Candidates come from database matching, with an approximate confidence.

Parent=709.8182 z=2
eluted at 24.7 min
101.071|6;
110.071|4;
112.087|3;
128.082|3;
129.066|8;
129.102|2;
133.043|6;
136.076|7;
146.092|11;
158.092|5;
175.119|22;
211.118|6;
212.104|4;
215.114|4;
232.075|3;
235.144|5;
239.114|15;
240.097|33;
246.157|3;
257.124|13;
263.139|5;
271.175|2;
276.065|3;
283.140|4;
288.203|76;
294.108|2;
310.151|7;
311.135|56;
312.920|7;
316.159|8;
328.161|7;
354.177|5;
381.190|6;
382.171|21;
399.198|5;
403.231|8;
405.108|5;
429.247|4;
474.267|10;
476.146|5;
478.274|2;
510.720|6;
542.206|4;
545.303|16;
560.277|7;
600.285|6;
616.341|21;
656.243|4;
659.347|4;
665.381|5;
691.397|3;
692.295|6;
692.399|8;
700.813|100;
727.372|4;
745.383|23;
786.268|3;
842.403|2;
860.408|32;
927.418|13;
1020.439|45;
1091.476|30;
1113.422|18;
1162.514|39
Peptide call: QQAAC[Carbamidomethyl]DEAAADLR, 0.99
Mods: carbamidomethylation on C5 | Molecular formula: C55H91N19O23S | Calculated mass: 1417.6256 Da | Precursor error: -2.6 ppm | Explained intensity: 82% | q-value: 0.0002 | From protein: 3-oxoacyl-[acyl-carrier-protein] reductase (BN1205_006670, B6KU18) | Neutral mass: 1417.622 Da
Matched peaks: 700.813 -> precursor-H2O++; 288.203 -> y2+; 311.135 -> b3-NH3+; 1020.439 -> y9+; 1162.514 -> y11+; 240.097 -> b2-NH3+; 860.408 -> y8+; 1091.476 -> y10+; 745.383 -> y7+; 175.119 -> y1+; 382.171 -> b4-NH3+; 616.341 -> y6+; 1113.422 -> b11-H2O+; 545.303 -> y5+; 239.114 -> b2-H2O+; 257.124 -> b2+; 474.267 -> y4+; 403.231 -> y3+; 310.151 -> b3-H2O+; 328.161 -> b3+; 101.071 -> a1+; 510.720 -> y9++; 133.043 -> imm. C(cam); 381.190 -> b4-H2O+; 399.198 -> b4+; 405.108 -> int(C[Carbamidomethyl]DE); 476.146 -> int(AC[Carbamidomethyl]DE); 158.092 -> y1-NH3+; 656.243 -> b6-H2O+; 542.206 -> b5-NH3+; 727.372 -> y7-H2O+; 112.087 -> imm. R-NH3; 276.065 -> int(C[Carbamidomethyl]D); 232.075 -> int(AC[Carbamidomethyl]); 786.268 -> b7-NH3+; 271.175 -> y2-NH3+; 842.403 -> y8-H2O+

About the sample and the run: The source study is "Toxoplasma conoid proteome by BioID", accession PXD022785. The material is from Toxoplasma gondii RH. Conditions of this sample: strain: RH Δku80 TATi; material: tachyzoites; treatment: biotin; dose: 150 µM; time: 24 h; medium: ED1 medium in human foreskin fibroblasts; extract: streptavidin pulldown. Protease used: trypsin. MS used: Q Exactive.